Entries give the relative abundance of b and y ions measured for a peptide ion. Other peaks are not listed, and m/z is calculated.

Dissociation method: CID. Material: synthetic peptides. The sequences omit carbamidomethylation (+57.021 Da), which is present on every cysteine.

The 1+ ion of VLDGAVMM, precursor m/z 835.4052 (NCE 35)
281.0988 <2> y2
328.1867 <5> b3
380.1672 <4> y3
385.2082 <2> b4
451.2043 <2> y4
456.2453 <31> b5
508.2258 <4> y5
555.3137 <90> b6
623.2527 <10> y6
686.3542 <100> b7
736.3368 <3> y7

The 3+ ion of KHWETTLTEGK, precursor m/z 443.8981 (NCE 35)
147.1128 <8> y1
204.1343 <31> y2
217.6159 <4> y4^2
226.6239 <2> b3^2
266.1612 <5> b2
274.1579 <8> y5^2
291.1452 <7> b4^2
324.6818 <5> y6^2
333.1768 <8> y3
341.6690 <19> b5^2
375.2056 <12> y7^2
392.1928 <21> b6^2
434.2245 <100> y4
439.7269 <2> y8^2
448.7349 <1> b7^2
452.2405 <3> b3
499.2587 <5> b8^2
532.7666 <12> y9^2
547.3086 <56> y5
563.7800 <36> b9^2
581.2831 <10> b4
592.2908 <64> b10^2
601.2960 <35> y10^2
648.3563 <25> y6
682.3307 <8> b5
749.4039 <12> y7
783.3784 <7> b6
896.4625 <2> b7

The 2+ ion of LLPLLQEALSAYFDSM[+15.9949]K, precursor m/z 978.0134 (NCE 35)
324.2282 <2> b3
381.1802 <3> y3
437.3122 <3> b4
496.2072 <7> y4
550.3963 <4> b5
643.2756 <12> y5
678.4549 <4> b6
806.3389 <20> y6
807.4974 <14> b7
864.9293 <100> y15^2
877.3760 <17> y7
878.5346 <23> b8
921.4713 <2> y16^2
964.4081 <33> y8
991.6187 <11> b9
1077.4921 <13> y9
1078.6506 <16> b10
1148.5293 <11> y10
1149.6877 <12> b11
1277.5718 <11> y11
1312.7511 <8> b12
1405.6304 <10> y12
1459.8196 <6> b13
1518.7145 <4> y13
1574.8464 <2> b14
1728.8513 <1> y15

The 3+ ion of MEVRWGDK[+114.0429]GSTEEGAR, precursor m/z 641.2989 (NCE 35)
216.6137 <2> y4^2
246.1561 <2> y2
258.6336 <3> b4^2
261.0904 <35> b2
281.1350 <3> y5^2
303.1775 <17> y3
331.6588 <2> y6^2
360.1588 <8> b3
375.1748 <3> y7^2
380.1840 <2> b6^2
403.6856 <3> y8^2
432.2201 <30> y4
437.6974 <5> b7^2
516.2599 <51> b4
524.7545 <57> y9^2
558.7664 <46> b8^2
561.2627 <47> y5
582.2680 <22> y10^2
587.2771 <74> b9^2
610.7787 <38> y11^2
630.7932 <28> b10^2
662.3104 <57> y6
681.3170 <18> b11^2
702.3392 <39> b5
703.8184 <25> y12^2
745.8383 <20> b12^2
749.3424 <52> y7
759.3607 <22> b6
781.8690 <36> y13^2
806.3639 <87> y8
810.3596 <16> b13^2
831.4031 <100> y14^2
838.8703 <8> b14^2
874.3876 <68> b7
895.9244 <34> y15^2
1048.5018 <5> y9
1116.5255 <6> b8
1173.5470 <1> b9

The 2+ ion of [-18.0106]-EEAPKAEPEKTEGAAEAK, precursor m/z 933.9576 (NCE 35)
347.1925 <1> y3
409.1718 <2> b4
418.2296 <3> y4
489.2667 <1> y5
537.2667 <3> b5
546.2882 <11> y6
565.7880 <2> y11^2
608.3038 <12> b6
630.3093 <1> y12^2
661.3171 <1> b12^2
665.8279 <2> y13^2
675.3308 <5> y7
729.8754 <2> y14^2
737.3464 <32> b7
760.8650 <1> b15^2
776.3785 <13> y8
778.4017 <43> y15^2
813.9203 <23> y16^2
825.3863 <5> b16^2
834.3992 <1> b8
860.9048 <5> b17^2
904.4734 <10> y9
963.4418 <7> b9
1033.5160 <2> y10
1091.5367 <8> b10
1130.5688 <100> y11
1192.5845 <2> b11
1259.6113 <25> y12
1321.6271 <13> b12
1330.6486 <26> y13
1378.6486 <2> b13
1449.6857 <7> b14
1458.7434 <2> y14
1520.7228 <7> b15
1649.7654 <11> b16
1720.8025 <2> b17

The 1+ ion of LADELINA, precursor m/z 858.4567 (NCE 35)
300.1554 <7> b3
429.1980 <12> b4
430.2660 <3> y4
542.2820 <60> b5
559.3086 <1> y5
655.3661 <100> b6
674.3356 <2> y6
769.4091 <40> b7

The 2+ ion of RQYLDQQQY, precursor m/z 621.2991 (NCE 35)
182.0812 <1> y1
285.1670 <5> b2
310.1397 <8> y2
402.7036 <4> b6^2
438.1983 <4> y3
448.2303 <9> b3
466.7329 <23> b7^2
530.7621 <100> b8^2
561.3143 <33> b4
566.2569 <4> y4
676.3413 <19> b5
681.2839 <9> y5
794.3679 <4> y6
804.3999 <25> b6
932.4584 <27> b7
957.4312 <4> y7
1060.5171 <6> b8

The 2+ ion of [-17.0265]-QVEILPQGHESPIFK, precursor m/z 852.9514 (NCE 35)
294.1812 <4> y2
340.1503 <12> b3
407.2653 <2> y3
453.2344 <28> b4
504.3181 <8> y4
566.3184 <7> b5
570.2958 <31> y10^2
591.3501 <8> y5
626.8379 <12> y11^2
683.3799 <6> y12^2
720.3926 <6> y6
747.9012 <3> y13^2
797.4354 <2> y14^2
914.4730 <13> y8
985.5101 <4> b9
1042.5316 <3> y9
1114.5527 <7> b10
1139.5844 <100> y10
1201.5848 <8> b11
1252.6685 <9> y11
1411.7216 <6> b13
1558.7900 <4> b14

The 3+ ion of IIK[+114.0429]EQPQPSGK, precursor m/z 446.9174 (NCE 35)
194.6132 <1> y4^2
227.1754 <27> b2
291.1663 <1> y3
299.6816 <2> b4^2
307.1689 <84> y6^2
363.7109 <40> b5^2
371.1981 <3> y7^2
388.2191 <83> y4
412.2372 <6> b6^2
435.7194 <11> y8^2
469.3133 <4> b3
476.2665 <53> b7^2
516.2776 <3> y5
556.7884 <100> y9^2
568.3090 <1> b9^2
596.8196 <4> b10^2
598.3559 <4> b4
613.3304 <81> y6
726.4145 <31> b5

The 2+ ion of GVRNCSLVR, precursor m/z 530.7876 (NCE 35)
157.0972 <1> b2
175.1190 <23> y1
274.1874 <3> y2
313.1983 <6> b3
317.6707 <2> y5^2
337.6556 <3> b6^2
374.6922 <1> y6^2
387.2714 <4> y3
394.1976 <1> b7^2
427.2412 <3> b4
443.7318 <4> b8^2
452.7427 <5> y7^2
474.3035 <14> y4
502.2769 <100> y8^2
587.2719 <2> b5
634.3341 <8> y5
674.3039 <4> b6
748.3770 <15> y6
787.3879 <11> b7
886.4564 <23> b8
904.4781 <4> y7

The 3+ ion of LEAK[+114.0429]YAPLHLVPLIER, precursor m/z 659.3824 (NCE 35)
243.1339 <16> b2
304.1616 <1> y2
314.1711 <12> b3
417.2456 <3> y3
444.2347 <2> b7^2
488.8005 <21> y8^2
500.7767 <2> b8^2
530.3297 <3> y4
545.3426 <3> y9^2
556.3090 <20> b4
569.3062 <24> b9^2
593.8690 <41> y10^2
625.8482 <28> b10^2
627.3824 <100> y5
629.3875 <47> y11^2
675.3824 <19> b11^2
710.9192 <50> y12^2
719.3723 <10> b5
726.4509 <29> y6
780.4509 <1> b13^2
790.4094 <15> b6
831.9882 <16> y13^2
836.9929 <2> b14^2
839.5349 <27> y7
867.5067 <58> y14^2
887.4622 <1> b7
901.5142 <1> b15^2
932.0280 <12> y15^2
976.5938 <4> y8
1000.5462 <6> b8
1186.7307 <3> y10

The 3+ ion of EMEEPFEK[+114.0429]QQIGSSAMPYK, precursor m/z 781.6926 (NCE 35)
261.0904 <4> b2
310.1761 <2> y2
390.1329 <3> b3
392.1889 <1> y7^2
407.2289 <28> y3
477.2417 <3> y9^2
519.1755 <7> b4
538.2694 <11> y4
541.2710 <3> y10^2
567.7422 <2> b8^2
605.3002 <6> y11^2
609.3065 <11> y5
616.2283 <5> b5
631.7715 <6> b9^2
696.3385 <24> y6
726.3692 <9> y12^2
752.3428 <21> b11^2
763.2967 <9> b6
790.8905 <2> y13^2
824.3696 <3> b13^2
840.3920 <86> y8
864.4247 <4> y14^2
867.8856 <1> b14^2
892.3393 <7> b7
903.4042 <8> b15^2
912.9511 <100> y15^2
953.4761 <20> y9
968.9244 <9> b16^2
977.4724 <15> y16^2
1017.4508 <1> b17^2
1041.9937 <25> y17^2
1081.5347 <7> y10
1098.9824 <2> b18^2
1107.5139 <1> y18^2
1134.4772 <2> b8
1209.5933 <2> y11
1262.5358 <2> b9

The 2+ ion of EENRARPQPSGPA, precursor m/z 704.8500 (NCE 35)
244.1292 <3> y3
331.1612 <1> y4
428.2140 <18> y5
491.2467 <3> b8^2
518.7859 <3> y10^2
529.2365 <4> b4
575.8074 <100> y11^2
583.2891 <3> b10^2
600.2736 <3> b5
611.7998 <6> b11^2
640.3287 <38> y12^2
653.3253 <12> y7
660.3262 <5> b12^2
756.3748 <8> b6
809.4265 <5> y8
880.4636 <12> y9